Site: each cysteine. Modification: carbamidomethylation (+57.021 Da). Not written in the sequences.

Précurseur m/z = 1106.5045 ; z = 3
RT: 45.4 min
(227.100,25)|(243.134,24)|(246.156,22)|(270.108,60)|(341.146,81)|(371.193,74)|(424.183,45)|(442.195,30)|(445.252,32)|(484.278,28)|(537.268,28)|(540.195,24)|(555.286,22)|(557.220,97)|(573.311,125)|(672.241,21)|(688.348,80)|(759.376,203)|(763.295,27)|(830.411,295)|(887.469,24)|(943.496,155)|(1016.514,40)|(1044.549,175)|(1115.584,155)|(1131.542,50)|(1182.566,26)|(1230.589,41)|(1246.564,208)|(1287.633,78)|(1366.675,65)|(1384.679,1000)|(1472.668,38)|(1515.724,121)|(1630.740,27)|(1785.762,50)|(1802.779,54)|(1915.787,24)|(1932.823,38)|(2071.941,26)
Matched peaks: 246.156 = y2 +AR, 445.252 = y4 +AQ, 573.311 = y5 +Q, 759.376 = y7 +AD, 830.411 = y8 +A, 943.496 = y9 +L, 1044.549 = y10 +T, 1115.584 = y11 +A, 1287.633 = y13 +GD, 1384.679 = y14 +P, 1515.724 = y15 +M, 1630.740 = y16 +D, 2071.941 = y20, 243.134 = b2 +IE, 371.193 = b3 +Q, 484.278 = b4 +L, 887.469 = b7 +KM[Oxidation]Q, 1016.514 = b8 +E, 1131.542 = b9 +D, 1246.564 = b10 +D, 1472.668 = b12 +PE, 1802.779 = b15 +NTD, 1366.675 = y14-H2O, 1182.566 = b10-CH4SO, 1785.762 = b15-NH3, 270.108 = int(PGD), 341.146 = int(PEN), 442.195 = int(PENT), 557.220 = int(PENTD)
Call: IEQLKM[Oxidation]QEDDPENTDMPGDATLAADQAQAR, probability 99%
Elemental formula: C134H217N39O55S2; Precursor mass error: +2.8 ppm; Explained intensity: 90%; Backbone bonds with an ion: 20 of 29; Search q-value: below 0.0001; Protein match: calcium/calmodulin-dependent protein kinase (SMACR_04619, A0A8S9A796); Protein positions: 314-343; Neutral mass: 3316.492 Da

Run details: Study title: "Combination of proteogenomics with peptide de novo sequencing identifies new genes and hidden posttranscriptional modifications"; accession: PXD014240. Sample from Sordaria macrospora. Sample conditions: strain: R19027 (wild type); genotype: wild type; genome: PRJNA391581; material: mycelium; time: 7 days; medium: BMM liquid medium; method: trypsin digestion, pH 8. The sample was digested using trypsin.